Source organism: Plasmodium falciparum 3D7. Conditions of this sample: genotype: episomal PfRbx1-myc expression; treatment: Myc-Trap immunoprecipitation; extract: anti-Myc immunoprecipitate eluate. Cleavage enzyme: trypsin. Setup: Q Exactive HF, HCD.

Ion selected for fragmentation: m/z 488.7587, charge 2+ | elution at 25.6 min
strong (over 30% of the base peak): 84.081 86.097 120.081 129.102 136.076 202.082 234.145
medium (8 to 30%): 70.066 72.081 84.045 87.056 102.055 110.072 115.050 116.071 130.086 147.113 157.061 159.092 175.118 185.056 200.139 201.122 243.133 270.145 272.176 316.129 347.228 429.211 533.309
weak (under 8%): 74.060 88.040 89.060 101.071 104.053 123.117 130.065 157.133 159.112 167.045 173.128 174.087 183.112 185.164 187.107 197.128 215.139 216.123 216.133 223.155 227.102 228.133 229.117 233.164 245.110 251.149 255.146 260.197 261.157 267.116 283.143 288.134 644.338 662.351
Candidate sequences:
1. SNIEWLSK (0.99)
Modifications: none | Monoisotopic mass: 975.5025 Da | Mass error: +0.3 ppm | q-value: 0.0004 | Source protein: 26S proteasome regulatory subunit RPN2, putative (PF3D7_1466300, Q8IKH3) | Order taken from the database: S1-N2
Interpreted peaks:
| m/z | ion |
|---|---|
| 147.113 | y1 |
| 234.145 | y2 |
| 347.228 | y3 |
| 533.309 | y4 |
| 662.351 | y5 |
| 202.082 | b2 |
| 129.102 | y1-H2O |
| 130.086 | y1-NH3 |
| 216.133 | y2-H2O |
| 644.338 | y5-H2O |
| 185.056 | b2-NH3 |
| 174.087 | a2 |
| 429.211 | IEW internal |
| 84.045 | imm(E-H2O) |
| 84.081 | imm(K-NH3) |
| 86.097 | imm(L/I) |
| 87.056 | imm(N) |
| 102.055 | imm(E) |
| 159.092 | imm(W) |